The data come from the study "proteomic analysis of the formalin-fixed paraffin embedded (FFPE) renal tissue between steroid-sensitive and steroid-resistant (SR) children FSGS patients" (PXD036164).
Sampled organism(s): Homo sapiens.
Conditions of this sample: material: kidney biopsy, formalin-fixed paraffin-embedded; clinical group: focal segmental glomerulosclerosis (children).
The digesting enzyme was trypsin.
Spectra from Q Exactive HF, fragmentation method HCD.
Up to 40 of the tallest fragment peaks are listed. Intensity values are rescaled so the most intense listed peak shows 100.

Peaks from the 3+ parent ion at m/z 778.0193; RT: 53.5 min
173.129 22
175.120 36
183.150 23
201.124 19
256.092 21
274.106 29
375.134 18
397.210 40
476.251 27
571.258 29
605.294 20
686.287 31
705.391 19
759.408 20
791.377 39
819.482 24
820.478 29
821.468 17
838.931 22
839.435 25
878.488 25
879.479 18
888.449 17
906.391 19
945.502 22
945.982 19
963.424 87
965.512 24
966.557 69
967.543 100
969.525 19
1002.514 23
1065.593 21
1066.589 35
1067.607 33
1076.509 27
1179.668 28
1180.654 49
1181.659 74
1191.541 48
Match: EC[Carbamidomethyl]PGIEPVC[Carbamidomethyl]VDLGDWEATER (fairly confident)
Calculated mass: 2331.0147 Da; Explained intensity: 32%; Bond coverage: 8 of 19; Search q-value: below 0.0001; Stretches of unproven order: E1-E6, P7-V10, G13-D14, A17-E19
Explained peaks: 175.12 = y1+; 375.13 = int C[Carbamidomethyl]VD; 397.21 = int PGIE; 476.25 = y4+; 571.26 = int PVC[Carbamidomethyl]VD; 605.29 = y5+; 686.29 = b6+; 791.38 = y6+; 963.42 = y8+; 1076.51 = y9+; 1191.54 = y10+